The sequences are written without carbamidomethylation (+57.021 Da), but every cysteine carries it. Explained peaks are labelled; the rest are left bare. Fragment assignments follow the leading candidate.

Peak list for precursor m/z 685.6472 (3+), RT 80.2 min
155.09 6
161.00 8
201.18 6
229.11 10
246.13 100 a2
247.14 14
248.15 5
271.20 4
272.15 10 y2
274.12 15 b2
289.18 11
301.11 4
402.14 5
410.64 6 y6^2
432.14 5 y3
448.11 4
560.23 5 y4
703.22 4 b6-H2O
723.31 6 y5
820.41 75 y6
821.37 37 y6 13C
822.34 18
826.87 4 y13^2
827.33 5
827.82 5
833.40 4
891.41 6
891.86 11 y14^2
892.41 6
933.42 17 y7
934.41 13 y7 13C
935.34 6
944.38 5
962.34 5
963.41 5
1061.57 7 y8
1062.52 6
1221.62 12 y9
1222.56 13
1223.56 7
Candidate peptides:
1. CIEGTCICKLPYQCPR - 0.99
Calculated mass: 2053.9206 Da; Error: -0.4 ppm; Explained intensity: 66%; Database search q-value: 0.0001; Source protein: Complement factor I (Cfi, Q61129); Protein positions: 57-72; Species: Mus musculus; Observed mass: 2053.920 Da; Order taken from the database: C1-I2, G4-I7, P15-R16

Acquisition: Derived from Mus musculus. Digestion: trypsin. The fragment scans are low resolution (about ±0.5 m/z).